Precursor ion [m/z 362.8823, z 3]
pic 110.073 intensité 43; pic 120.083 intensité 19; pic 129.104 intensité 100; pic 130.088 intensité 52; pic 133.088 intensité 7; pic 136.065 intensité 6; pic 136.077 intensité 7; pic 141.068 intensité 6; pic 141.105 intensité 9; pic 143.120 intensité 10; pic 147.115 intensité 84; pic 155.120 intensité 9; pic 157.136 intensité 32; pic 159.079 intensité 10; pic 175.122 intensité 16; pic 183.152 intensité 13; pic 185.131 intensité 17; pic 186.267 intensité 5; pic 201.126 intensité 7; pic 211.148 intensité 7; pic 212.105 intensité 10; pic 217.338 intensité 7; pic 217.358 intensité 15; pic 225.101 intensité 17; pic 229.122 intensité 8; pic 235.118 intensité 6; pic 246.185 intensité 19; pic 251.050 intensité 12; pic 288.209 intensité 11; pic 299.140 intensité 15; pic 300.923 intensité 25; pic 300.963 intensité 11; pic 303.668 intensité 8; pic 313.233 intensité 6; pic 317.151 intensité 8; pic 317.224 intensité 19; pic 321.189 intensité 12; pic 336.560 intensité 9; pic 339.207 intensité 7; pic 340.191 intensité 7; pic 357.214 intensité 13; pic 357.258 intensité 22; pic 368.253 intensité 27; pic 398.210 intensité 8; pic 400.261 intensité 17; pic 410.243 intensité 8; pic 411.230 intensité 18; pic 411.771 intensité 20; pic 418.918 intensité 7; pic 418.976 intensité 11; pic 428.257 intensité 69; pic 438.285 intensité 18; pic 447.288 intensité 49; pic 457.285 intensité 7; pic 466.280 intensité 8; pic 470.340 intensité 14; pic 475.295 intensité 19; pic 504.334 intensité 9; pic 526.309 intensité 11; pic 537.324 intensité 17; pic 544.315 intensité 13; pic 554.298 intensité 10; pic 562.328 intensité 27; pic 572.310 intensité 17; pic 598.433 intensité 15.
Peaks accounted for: y1 = 147.115, y2 = 246.185, y3 = 317.224, y5 = 475.295, y6 = 562.328, b3 = 357.214, b4 = 428.257, y1-H2O = 129.104, y1-NH3 = 130.088, y4-H2O = 400.261, y4-NH3²⁺ = 201.126, y5-H2O = 457.285, y6-H2O = 544.315, y7-H2O²⁺ = 321.189, b3-H2O = 339.207, b3-NH3 = 340.191, b4-H2O = 410.243, b4-NH3 = 411.230, internal-SGTA = 317.151
Candidates:
1) KLDAPSGTAVK, very strong, 99%
Mods: none
Chemical formula: C47H83N13O16
Theoretical neutral mass: 1085.6081 Da
Precursor error: +15.6 ppm
Bonds covered: 7 of 10
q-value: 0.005
Neutral mass: 1085.625 Da
Residues whose order the peaks leave open: K1-D3, G7-T8

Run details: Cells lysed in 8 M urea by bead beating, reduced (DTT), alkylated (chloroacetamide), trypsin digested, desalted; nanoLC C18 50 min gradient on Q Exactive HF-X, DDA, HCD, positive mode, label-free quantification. The digest was prepared with trypsin. Mass spectrometer Q Exactive HF-X, fragmentation HCD.